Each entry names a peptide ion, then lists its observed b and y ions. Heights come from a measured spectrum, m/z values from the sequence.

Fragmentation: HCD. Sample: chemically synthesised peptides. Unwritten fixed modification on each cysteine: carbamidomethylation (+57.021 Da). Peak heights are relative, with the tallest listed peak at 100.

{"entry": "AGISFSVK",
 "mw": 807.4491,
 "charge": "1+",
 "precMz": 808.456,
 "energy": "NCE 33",
 "peakList": [[129.07, 17, "b2"], [147.11, 53, "y1"], [242.15, 14, "b3"], [246.18, 59, "y2"], [329.18, 22, "b4"], [333.21, 51, "y3"], [480.28, 37, "y4"], [563.28, 100, "b6"], [567.31, 44, "y5"], [662.35, 16, "b7"]]}

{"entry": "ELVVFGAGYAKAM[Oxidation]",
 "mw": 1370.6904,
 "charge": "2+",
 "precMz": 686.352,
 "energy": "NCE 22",
 "peakList": [[166.05, 15, "y1"], [237.09, 18, "y2"], [243.13, 57, "b2"], [342.20, 100, "b3"], [365.19, 20, "y3"], [436.22, 25, "y4"], [441.27, 54, "b4"], [466.22, 12, "y9^2"], [515.75, 15, "y10^2"], [565.29, 16, "y11^2"], [588.34, 26, "b5"], [599.29, 17, "y5"], [603.83, 2, "b12^2"], [645.36, 9, "b6"], [656.31, 63, "y6"], [716.40, 15, "b7"], [727.34, 23, "y7"], [773.42, 6, "b8"], [784.37, 97, "y8"], [931.43, 89, "y9"], [936.48, 5, "b9"], [1007.52, 5, "b10"], [1030.50, 40, "y10"], [1129.57, 8, "y11"], [1135.61, 2, "b11"], [1206.65, 5, "b12"]]}

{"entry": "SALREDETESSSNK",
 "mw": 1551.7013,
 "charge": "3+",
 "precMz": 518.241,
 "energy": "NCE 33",
 "peakList": [[131.08, 59, "y2^2"], [147.11, 40, "y1"], [159.08, 38, "b2"], [261.16, 21, "y2"], [261.63, 5, "y5^2"], [272.16, 4, "b3"], [336.67, 3, "b6^2"], [348.19, 21, "y3"], [401.19, 9, "b7^2"], [428.26, 8, "b4"], [435.22, 32, "y4"], [451.71, 6, "b8^2"], [522.25, 100, "y5"], [557.30, 6, "b5"], [641.28, 13, "y11^2"], [651.29, 52, "y6"], [672.33, 43, "b6"], [697.82, 48, "y12^2"], [733.34, 9, "y13^2"], [752.34, 23, "y7"], [801.37, 60, "b7"], [902.42, 25, "b8"], [1031.46, 8, "b9"]]}

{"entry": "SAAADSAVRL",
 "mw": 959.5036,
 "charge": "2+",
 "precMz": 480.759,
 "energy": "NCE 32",
 "peakList": [[132.10, 5, "y1"], [159.08, 89, "b2"], [230.11, 50, "b3"], [288.20, 8, "y2"], [301.15, 5, "b4"], [387.27, 10, "y3"], [416.18, 2, "b5"], [458.31, 16, "y4"], [545.34, 72, "y5"], [660.37, 100, "y6"], [731.40, 84, "y7"], [802.44, 90, "y8"], [873.48, 2, "y9"]]}

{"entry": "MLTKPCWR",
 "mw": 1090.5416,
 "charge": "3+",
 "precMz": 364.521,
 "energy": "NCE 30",
 "peakList": [[175.12, 5, "y1"], [309.64, 11, "y4^2"], [361.20, 4, "y2"], [373.69, 8, "y5^2"], [424.22, 3, "y6^2"], [480.76, 3, "y7^2"], [521.23, 7, "y3"], [618.28, 100, "y4"], [746.38, 10, "y5"], [847.42, 4, "y6"]]}

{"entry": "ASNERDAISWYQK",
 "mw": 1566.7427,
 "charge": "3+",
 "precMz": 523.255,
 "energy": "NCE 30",
 "peakList": [[147.11, 16, "y1"], [159.08, 22, "b2"], [275.17, 20, "y2"], [279.64, 1, "b5^2"], [312.66, 2, "y4^2"], [337.15, 4, "b6^2"], [356.18, 6, "y5^2"], [372.67, 6, "b7^2"], [412.72, 1, "y6^2"], [438.23, 40, "y3"], [472.73, 3, "b9^2"], [558.26, 3, "b5"], [583.80, 6, "y9^2"], [624.31, 26, "y4"], [648.32, 13, "y10^2"], [673.29, 19, "b6"], [705.34, 75, "y11^2"], [711.35, 100, "y5"], [744.33, 78, "b7"], [748.86, 73, "y12^2"], [824.43, 8, "y6"], [857.41, 17, "b8"], [895.47, 2, "y7"], [944.44, 6, "b9"], [1010.49, 1, "y8"], [1130.52, 1, "b10"]]}

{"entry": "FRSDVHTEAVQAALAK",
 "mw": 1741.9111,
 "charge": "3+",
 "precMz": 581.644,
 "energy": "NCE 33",
 "peakList": [[147.11, 40, "y1"], [218.15, 46, "y2"], [304.18, 2, "b2"], [331.23, 17, "y3"], [350.72, 1, "y7^2"], [371.69, 51, "b6^2"], [391.21, 1, "b3"], [402.27, 11, "y4"], [422.21, 39, "b7^2"], [473.31, 15, "y5"], [486.73, 47, "b8^2"], [501.28, 2, "y10^2"], [506.24, 100, "b4"], [522.25, 76, "b9^2"], [569.81, 13, "y11^2"], [571.78, 42, "b10^2"], [601.37, 22, "y6"], [605.30, 57, "b5"], [619.35, 18, "y12^2"], [635.81, 71, "b11^2"], [671.33, 100, "b12^2"], [700.44, 21, "y7"], [706.85, 60, "b13^2"], [720.38, 3, "y14^2"], [742.36, 25, "b6"], [763.39, 9, "b14^2"], [771.47, 32, "y8"], [798.91, 3, "b15^2"], [843.41, 1, "b7"], [900.51, 22, "y9"], [972.45, 3, "b8"], [1001.56, 26, "y10"], [1043.49, 4, "b9"], [1142.56, 6, "b10"], [1412.69, 2, "b13"]]}

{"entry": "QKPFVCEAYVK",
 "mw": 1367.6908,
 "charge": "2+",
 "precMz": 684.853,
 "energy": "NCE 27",
 "peakList": [[147.11, 5, "y1"], [246.18, 3, "y2"], [257.16, 3, "b2"], [480.28, 2, "y4"], [556.78, 28, "y9^2"], [620.82, 5, "y10^2"], [769.35, 10, "y6"], [868.42, 5, "y7"], [1015.49, 5, "y8"], [1112.54, 100, "y9"]]}